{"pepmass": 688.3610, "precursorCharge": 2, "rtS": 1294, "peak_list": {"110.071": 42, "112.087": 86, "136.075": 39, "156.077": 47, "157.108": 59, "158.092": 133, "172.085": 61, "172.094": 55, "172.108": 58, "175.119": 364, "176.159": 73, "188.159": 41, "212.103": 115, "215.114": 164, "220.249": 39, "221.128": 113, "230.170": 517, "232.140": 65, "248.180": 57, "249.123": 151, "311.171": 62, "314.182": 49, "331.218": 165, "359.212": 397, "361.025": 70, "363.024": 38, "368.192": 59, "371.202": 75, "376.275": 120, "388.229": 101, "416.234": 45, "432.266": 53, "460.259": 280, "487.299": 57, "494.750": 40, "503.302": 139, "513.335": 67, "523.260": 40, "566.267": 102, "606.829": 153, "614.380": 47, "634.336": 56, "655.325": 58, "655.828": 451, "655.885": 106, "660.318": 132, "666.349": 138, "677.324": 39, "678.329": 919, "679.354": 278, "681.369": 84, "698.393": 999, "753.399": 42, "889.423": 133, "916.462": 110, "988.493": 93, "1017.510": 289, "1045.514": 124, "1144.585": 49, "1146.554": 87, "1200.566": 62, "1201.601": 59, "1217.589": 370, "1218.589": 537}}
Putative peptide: [TMT6plex]-ETW[Dioxidation]PNVGVGR [fairly high]
Molecular formula: C57[13C]4H95N16[15N]O19
Share of listed intensity explained: 63%
Bonds covered: 8 of 9
Organism: Oceanidesulfovibrio marinus
Neutral mass: 1374.707 Da
Explained peaks:
- Imm-R-NH3, 112.087
- y1-H2O+, 157.108
- y1-NH3+, 158.092
- y1+, 175.119
- int(PN), 212.103
- y2-NH3+, 215.114
- whole tag, 230.170
- y2+, 232.140
- int(PNV), 311.171
- y3-NH3+, 314.182
- a1+, 331.218
- b1+, 359.212
- int(PNVG), 368.192
- y4-NH3+, 371.202
- y4+, 388.229
- a2+, 432.266
- b2+, 460.259
- y5+, 487.299
- b3-H2O+, 660.318
- b3+, 678.329
- parent-H2O++, 679.354
- y7-NH3+, 681.369
- y7+, 698.393
- b5+, 889.423
- y8+, 916.462
- b6+, 988.493
- y9+, 1017.510
- b7+, 1045.514
- b8+, 1144.585
- b9+, 1201.601

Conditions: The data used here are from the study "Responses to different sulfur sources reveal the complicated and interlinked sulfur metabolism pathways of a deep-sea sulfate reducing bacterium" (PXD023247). Species sampled: Oceanidesulfovibrio marinus. Sample conditions: run type: fraction series; strain: CS1; material: cells. Peptides were generated by digestion with trypsin. Acquired on Q Exactive Plus with HCD.